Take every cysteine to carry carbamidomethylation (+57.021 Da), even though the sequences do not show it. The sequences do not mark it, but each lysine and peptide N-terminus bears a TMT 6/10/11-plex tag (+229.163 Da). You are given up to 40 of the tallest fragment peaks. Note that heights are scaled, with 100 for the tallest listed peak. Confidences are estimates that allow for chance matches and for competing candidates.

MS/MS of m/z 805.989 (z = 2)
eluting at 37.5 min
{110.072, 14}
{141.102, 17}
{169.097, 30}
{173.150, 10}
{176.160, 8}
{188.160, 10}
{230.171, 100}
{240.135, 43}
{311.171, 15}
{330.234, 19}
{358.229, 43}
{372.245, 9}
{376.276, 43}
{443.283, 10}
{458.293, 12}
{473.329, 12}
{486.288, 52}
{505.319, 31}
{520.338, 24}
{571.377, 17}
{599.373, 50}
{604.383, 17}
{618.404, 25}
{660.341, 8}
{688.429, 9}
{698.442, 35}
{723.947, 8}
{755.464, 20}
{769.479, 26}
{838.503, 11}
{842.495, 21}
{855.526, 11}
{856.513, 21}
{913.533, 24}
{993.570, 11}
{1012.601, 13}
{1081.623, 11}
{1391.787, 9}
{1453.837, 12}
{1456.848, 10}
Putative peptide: QQLVASHLEK
Probability correct: 99%
Other candidates: none
Molecular formula: C66[13C]8H125N17[15N]2O20; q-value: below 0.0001; Protein match: Dynactin subunit 2 (Dctn2, Q99KJ8); Organism: Mus musculus; Observed mass: 1609.963 Da; Residues whose order the peaks leave open: none
Assignments:
{110.072, 14} (H immonium)
{141.102, 17} (unknown)
{169.097, 30} (unknown)
{173.150, 10} (unknown)
{176.160, 8} (unknown)
{188.160, 10} (unknown)
{230.171, 100} (tag ion)
{240.135, 43} (unknown)
{311.171, 15} (unknown)
{330.234, 19} (a1)
{358.229, 43} (b1)
{372.245, 9} (unknown)
{376.276, 43} (y1)
{443.283, 10} (unknown)
{458.293, 12} (a2)
{473.329, 12} (unknown)
{486.288, 52} (b2)
{505.319, 31} (y2)
{520.338, 24} (unknown)
{571.377, 17} (a3)
{599.373, 50} (b3)
{604.383, 17} (unknown)
{618.404, 25} (y3)
{660.341, 8} (unknown)
{688.429, 9} (unknown)
{698.442, 35} (b4)
{723.947, 8} (unknown)
{755.464, 20} (y4)
{769.479, 26} (b5)
{838.503, 11} (b6-H2O)
{842.495, 21} (y5)
{855.526, 11} (unknown)
{856.513, 21} (b6)
{913.533, 24} (y6)
{993.570, 11} (b7)
{1012.601, 13} (y7)
{1081.623, 11} (unknown)
{1391.787, 9} (unknown)
{1453.837, 12} (unknown)
{1456.848, 10} (unknown)

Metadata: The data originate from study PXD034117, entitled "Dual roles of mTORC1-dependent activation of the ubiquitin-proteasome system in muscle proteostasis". Species sampled: Mus musculus. Experimental condition: material: skeletal muscle. The digestion used trypsin. MS instrument: Q Exactive HF.